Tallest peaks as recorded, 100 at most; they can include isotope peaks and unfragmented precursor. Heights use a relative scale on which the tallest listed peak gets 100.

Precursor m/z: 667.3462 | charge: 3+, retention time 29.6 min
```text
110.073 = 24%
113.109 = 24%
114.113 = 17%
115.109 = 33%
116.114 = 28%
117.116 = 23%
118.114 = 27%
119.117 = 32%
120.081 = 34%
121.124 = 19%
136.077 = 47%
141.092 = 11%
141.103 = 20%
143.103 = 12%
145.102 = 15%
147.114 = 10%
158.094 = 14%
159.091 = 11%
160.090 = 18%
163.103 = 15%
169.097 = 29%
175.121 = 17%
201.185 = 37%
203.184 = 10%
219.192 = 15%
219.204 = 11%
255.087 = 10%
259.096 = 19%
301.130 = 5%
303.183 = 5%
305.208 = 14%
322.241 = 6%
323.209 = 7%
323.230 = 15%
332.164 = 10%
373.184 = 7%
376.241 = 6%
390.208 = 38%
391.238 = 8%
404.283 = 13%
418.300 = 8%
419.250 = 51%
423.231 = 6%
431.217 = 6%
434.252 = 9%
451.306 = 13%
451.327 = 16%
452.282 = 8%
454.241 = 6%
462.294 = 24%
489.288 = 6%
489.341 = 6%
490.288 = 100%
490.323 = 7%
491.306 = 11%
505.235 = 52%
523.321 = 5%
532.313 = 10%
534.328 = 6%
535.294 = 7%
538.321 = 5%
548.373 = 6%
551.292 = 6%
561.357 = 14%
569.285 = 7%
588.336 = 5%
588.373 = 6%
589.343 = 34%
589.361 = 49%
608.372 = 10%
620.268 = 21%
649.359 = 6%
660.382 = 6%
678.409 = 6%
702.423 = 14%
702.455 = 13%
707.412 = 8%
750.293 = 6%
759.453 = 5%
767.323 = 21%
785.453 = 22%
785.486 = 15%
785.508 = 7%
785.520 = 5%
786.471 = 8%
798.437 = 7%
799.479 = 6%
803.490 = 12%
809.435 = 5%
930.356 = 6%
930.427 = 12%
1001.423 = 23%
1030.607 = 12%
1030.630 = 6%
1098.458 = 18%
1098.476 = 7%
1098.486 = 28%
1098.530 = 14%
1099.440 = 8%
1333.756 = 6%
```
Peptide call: [+304.2054]-NAVITVPAYFN[+0.9840]N[+0.9840]SQR
ID confidence: 99%
Other contenders: nothing close
Formula: C82[13C]7H138N23[15N]O28
Backbone bonds with an ion: 13 of 14
Neutral mass: 1999.017 Da
Order not fixed by the main ion series: A8-Y9
Peak assignments: 175.121 y1; 303.183 y2; 390.208 y3; 505.235 y4; 620.268 y5; 767.323 y6; 1001.423 y8; 1098.486 y9; 419.250 b1; 490.288 b2; 589.361 b3; 702.455 b4; 803.490 b5; 158.094 y1-NH3; 373.184 y3-NH3; 750.293 y6-NH3; 785.486 b5-H2O; 786.471 b5-NH3; 462.294 a2; 561.357 a3; 141.103 int PA-CO; 169.097 int PA; 136.077 Y immonium; 113.109 tag reporter; 114.113 tag reporter; 115.109 tag reporter; 116.114 tag reporter; 117.116 tag reporter; 118.114 tag reporter; 119.117 tag reporter

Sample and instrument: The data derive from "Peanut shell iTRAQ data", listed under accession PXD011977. The material is from Arachis hypogaea. Proteolysis was carried out with trypsin. Source instrument: TripleTOF 5600.